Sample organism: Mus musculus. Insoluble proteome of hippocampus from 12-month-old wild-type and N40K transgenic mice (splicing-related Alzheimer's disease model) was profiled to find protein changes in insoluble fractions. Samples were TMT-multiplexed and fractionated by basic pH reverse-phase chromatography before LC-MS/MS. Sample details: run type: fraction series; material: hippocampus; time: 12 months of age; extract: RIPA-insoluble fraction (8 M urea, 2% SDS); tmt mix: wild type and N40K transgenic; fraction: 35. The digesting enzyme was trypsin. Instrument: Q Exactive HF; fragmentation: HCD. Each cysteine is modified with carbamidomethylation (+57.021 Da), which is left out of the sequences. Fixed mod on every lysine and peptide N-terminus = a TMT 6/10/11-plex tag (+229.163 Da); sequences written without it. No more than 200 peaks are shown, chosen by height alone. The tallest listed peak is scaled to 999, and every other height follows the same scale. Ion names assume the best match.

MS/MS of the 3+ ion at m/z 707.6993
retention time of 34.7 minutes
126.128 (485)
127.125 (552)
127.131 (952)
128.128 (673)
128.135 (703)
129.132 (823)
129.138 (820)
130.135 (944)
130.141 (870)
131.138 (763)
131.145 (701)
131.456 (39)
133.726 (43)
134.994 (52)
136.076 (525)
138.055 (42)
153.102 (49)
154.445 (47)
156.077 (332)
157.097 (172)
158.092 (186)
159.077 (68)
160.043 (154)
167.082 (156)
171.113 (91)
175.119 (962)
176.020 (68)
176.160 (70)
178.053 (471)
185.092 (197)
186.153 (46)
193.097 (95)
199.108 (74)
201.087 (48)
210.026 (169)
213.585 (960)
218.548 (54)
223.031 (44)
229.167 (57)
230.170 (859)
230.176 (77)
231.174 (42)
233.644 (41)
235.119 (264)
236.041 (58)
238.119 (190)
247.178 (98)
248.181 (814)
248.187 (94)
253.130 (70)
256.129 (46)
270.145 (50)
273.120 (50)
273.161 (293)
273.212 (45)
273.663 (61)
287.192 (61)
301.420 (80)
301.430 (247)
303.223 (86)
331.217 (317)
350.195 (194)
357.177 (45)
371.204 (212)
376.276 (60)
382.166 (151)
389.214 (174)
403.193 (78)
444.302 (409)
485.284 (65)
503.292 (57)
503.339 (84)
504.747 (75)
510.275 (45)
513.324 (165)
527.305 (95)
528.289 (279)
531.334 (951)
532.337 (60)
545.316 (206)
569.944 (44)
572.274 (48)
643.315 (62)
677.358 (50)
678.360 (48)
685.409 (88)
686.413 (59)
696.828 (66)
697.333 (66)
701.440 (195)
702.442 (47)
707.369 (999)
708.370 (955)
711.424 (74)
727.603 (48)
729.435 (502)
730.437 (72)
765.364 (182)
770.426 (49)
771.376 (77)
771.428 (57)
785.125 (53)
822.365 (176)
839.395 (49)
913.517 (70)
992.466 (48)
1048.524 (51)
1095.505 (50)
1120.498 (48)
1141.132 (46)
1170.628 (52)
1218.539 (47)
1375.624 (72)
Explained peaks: 175.119 y1+, 545.316 y4+, 273.161 y4++, 504.747 y8++, 696.828 y12++, 839.395 y15++, 331.217 b1+, 444.302 b2+, 531.334 b3+, 729.435 b5+, 913.517 b7+, 1170.628 b10+, 158.092 y1-NH3+, 273.120 y2-NH3+, 527.305 y4-H2O+, 528.289 y4-NH3+, 643.315 y5-NH3+, 771.376 y6-NH3+, 1120.498 y9-NH3+, 1375.624 y12-NH3+, 513.324 b3-H2O+, 711.424 b5-H2O+, 303.223 a1+, 503.339 a3+, 701.440 a5+, 238.119 internal PSA-H2O, 256.129 internal PSA, 357.177 internal TPSA, 371.204 internal DVR, 136.076 imm Y, 230.170 whole tag, 126.128 tag reporter, 127.125 tag reporter, 127.131 tag reporter, 128.128 tag reporter, 128.135 tag reporter, 129.132 tag reporter, 129.138 tag reporter, 130.135 tag reporter, 130.141 tag reporter, 131.138 tag reporter, 131.145 tag reporter, 231.174 whole tag 13C, 273.663 y4++ 13C, 532.337 b3+ 13C, 697.333 y12++ 13C, 702.442 a5+ 13C, 730.437 b5+ 13C
Putative IDs:
1. TLSPTPSAEGYQDVRDR [almost certain, 99%]
Modified residues: only the fixed ones | Monoisotopic mass: 2120.0701 Da | Precursor mass error: +2.8 ppm | Explained intensity: 63% | Backbone bonds with an ion: 9 of 16 | Stretches of unproven order: P4-T5, P6-S7, A8-E9, Y11-D13, V14-D16